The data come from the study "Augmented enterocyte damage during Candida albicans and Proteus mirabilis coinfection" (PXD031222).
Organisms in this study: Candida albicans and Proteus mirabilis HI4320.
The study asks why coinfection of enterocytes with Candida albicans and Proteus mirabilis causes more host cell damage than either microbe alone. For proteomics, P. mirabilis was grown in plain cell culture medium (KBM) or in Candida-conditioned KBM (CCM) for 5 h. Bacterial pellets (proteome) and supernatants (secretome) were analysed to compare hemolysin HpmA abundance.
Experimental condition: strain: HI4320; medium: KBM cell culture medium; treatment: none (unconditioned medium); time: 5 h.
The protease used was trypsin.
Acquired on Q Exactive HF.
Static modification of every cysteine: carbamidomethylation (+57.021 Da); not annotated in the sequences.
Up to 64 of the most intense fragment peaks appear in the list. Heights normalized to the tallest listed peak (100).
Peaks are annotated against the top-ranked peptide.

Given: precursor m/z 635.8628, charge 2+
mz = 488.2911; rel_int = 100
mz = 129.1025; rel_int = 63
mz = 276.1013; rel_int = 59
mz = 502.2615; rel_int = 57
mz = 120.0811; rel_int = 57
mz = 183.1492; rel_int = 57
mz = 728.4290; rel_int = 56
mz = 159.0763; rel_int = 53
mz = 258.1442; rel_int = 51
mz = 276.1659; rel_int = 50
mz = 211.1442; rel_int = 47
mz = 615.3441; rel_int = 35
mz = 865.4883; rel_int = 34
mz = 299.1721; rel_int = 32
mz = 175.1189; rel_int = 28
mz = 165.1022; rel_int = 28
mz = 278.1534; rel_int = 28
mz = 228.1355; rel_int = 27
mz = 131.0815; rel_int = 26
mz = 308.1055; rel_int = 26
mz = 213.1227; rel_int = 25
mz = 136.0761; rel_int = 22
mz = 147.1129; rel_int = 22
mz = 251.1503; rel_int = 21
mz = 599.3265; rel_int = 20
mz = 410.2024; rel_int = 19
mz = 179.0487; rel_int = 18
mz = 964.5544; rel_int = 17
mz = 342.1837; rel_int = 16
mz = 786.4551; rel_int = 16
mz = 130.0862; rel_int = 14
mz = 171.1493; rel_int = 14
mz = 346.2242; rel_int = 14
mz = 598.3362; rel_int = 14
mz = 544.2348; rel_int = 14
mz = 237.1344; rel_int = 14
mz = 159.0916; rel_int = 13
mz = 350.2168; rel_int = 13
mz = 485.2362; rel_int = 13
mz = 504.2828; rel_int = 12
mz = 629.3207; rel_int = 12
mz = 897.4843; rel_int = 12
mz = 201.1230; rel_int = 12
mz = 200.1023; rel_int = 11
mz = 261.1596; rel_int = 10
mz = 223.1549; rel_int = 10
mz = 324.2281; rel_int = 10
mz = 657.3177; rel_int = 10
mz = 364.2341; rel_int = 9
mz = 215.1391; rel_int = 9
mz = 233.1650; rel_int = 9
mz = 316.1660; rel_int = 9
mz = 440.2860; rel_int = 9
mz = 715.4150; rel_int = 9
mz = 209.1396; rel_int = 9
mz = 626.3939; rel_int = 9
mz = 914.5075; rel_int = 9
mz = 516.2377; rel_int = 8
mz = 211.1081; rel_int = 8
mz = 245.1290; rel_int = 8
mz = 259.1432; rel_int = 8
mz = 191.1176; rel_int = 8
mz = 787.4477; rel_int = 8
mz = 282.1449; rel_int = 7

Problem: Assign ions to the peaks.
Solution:
147.11 y1
278.15 y2
488.29 y4
715.42 y6
786.46 y7
914.51 y8
159.08 b2
258.14 b3
129.10 y1-H2O
130.09 y1-NH3
599.33 y5-NH3
897.48 y8-NH3
131.08 a2
299.17 VQA internal
342.18 PLM internal

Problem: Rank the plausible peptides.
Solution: SAVVQAVQPLMK
Reliability: confident

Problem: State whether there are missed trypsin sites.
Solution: Zero.

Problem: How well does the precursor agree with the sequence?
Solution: The error is -0.4 ppm relative to the theoretical m/z of 635.8630.